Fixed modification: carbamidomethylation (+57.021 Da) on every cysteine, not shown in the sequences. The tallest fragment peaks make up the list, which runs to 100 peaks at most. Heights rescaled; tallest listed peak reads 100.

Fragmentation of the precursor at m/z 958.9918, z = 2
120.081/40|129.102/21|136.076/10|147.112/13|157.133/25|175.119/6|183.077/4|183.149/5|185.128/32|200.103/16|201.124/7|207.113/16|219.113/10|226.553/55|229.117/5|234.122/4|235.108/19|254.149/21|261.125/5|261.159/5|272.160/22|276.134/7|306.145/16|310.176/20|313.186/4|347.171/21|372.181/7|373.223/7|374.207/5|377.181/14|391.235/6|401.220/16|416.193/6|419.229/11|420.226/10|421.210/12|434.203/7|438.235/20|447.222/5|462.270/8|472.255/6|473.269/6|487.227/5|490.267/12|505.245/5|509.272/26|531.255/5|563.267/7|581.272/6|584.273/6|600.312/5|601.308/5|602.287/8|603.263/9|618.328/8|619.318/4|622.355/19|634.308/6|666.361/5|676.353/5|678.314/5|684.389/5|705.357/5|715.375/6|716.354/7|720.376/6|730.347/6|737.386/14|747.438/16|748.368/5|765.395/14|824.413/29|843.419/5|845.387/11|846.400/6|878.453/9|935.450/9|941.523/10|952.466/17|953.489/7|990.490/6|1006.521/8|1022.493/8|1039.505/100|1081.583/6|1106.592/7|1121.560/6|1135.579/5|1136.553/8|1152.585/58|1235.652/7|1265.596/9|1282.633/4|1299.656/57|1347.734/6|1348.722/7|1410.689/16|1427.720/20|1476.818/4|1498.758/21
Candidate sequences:
- ALSFAQFISQSDLAQYK	near certain, 99%
Calculated mass: 1915.9680 Da; Bonds covered: 15 of 16; Protein's organism: Fervidobacterium pennivorans
Fragment matches: 1039.505 y9+; 1152.585 y10+; 1299.656 y11+; 120.081 imm(F); 185.128 b2+; 824.413 y7+; 509.272 y4+; 157.133 a2+; 272.160 b3+; 254.149 b3-H2O+; 1498.758 y13+; 347.171 int FAQ; 129.102 y1-H2O+; 310.176 y2+; 1427.720 y12+; 438.235 y3+; 235.108 int SF; 622.355 y5+; 952.466 y8+; 306.145 int SFA; 401.220 b4-H2O+; 200.103 int AQ; 1410.689 y12-NH3+; 207.113 int SF-CO; 737.386 y6+; 765.395 b7+; 147.112 y1+; 490.267 b5+; 421.210 y3-NH3+; 419.229 b4+; 219.113 int FA; 420.226 y3-H2O+; 136.076 imm(Y); 935.450 y8-NH3+; 618.328 b6+; 462.270 a5+; 434.203 int SFAQ; 201.124 int LS; 276.134 int QF; 472.255 b5-H2O+; 391.235 a4+; 600.312 b6-H2O+; 748.368 b7-NH3+; 261.159 int FI; 705.357 y12-H2O++; 229.117 int DL; 313.186 int LAQ; 1282.633 y11-NH3+

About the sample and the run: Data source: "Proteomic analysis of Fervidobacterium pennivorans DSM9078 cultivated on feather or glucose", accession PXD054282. The sample is from Fervidobacterium pennivorans DSM 9078. Experimental condition: strain: DSM 9078; genome: CP003260. Enzyme: trypsin. Analysis was carried out on Orbitrap Exploris 480.